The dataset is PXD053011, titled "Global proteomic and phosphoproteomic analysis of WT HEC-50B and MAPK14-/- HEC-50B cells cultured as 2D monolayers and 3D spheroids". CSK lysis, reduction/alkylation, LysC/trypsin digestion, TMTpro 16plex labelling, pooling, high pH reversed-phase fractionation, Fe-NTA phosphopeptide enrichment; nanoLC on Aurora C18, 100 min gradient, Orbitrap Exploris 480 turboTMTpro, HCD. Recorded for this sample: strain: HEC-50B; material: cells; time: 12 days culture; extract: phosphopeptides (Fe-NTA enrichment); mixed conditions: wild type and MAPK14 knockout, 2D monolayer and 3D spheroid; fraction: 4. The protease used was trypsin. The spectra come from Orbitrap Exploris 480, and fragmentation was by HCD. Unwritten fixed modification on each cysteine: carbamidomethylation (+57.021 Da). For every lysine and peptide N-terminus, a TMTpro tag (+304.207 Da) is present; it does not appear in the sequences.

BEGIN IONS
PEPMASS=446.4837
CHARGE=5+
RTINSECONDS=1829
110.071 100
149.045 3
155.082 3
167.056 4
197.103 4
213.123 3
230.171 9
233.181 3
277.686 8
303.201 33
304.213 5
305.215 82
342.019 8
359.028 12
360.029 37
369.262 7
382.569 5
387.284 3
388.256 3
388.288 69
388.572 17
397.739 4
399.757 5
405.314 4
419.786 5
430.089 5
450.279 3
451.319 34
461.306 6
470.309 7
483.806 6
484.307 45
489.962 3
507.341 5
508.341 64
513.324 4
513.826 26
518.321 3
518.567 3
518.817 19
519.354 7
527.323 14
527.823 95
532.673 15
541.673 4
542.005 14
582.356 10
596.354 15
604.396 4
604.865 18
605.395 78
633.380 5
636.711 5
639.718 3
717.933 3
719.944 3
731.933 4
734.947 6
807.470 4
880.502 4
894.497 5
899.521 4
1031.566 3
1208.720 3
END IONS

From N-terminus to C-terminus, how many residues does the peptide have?
9 residues long.

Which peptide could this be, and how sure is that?
- KTESHKPGK (very high)

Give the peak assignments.
110.071 immonium H
155.082 PG internal
303.201 y3^2
305.215 intact tag
369.262 b1^2
419.786 b2^2
451.319 y1
484.307 b3^2
508.341 y2
518.817 b4-18^2
519.354 y4^2
527.823 b4^2
542.005 b6^3
596.354 b5^2
605.395 y3